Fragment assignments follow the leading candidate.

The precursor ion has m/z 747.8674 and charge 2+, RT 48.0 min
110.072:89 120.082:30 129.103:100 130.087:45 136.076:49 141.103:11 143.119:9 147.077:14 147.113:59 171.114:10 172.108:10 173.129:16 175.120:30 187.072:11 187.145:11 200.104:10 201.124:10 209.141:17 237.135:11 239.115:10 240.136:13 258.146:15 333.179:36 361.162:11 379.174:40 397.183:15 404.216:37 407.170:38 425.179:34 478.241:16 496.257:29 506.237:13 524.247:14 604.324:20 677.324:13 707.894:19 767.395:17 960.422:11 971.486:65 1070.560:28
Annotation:
110.07 imm(H)
120.08 imm(F)
129.10 y1-H2O
130.09 y1-NH3
136.08 imm(Y)
147.11 y1
173.13 internal SL-CO
187.07 b2
201.12 internal SL
209.14 internal HV-CO
237.14 internal HV
239.12 internal TH
258.15 y2-H2O
333.18 y3
397.18 a4
404.22 y4
407.17 b4-H2O
425.18 b4
506.24 b5-H2O
524.25 b5
767.40 y7
960.42 b9-H2O
971.49 y9
1070.56 y10
Best hit: EGTHVGFYSLAGEK, 0.99
Elemental formula: C67H99N17O22
Calculated mass: 1493.7151 Da
Bonds covered: 7 of 13
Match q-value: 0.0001
Order not shown by the fragments: E1-G2, T3-H4, G6-F7, Y8-L10, G12-E13

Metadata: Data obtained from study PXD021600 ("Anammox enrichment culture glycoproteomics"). The study covers Candidatus Kuenenia stuttgartensis and Candidatus Brocadia sapporoensis. Protein cleavage by trypsin. Tandem mass spectra were obtained on Q Exactive by means of HCD fragmentation.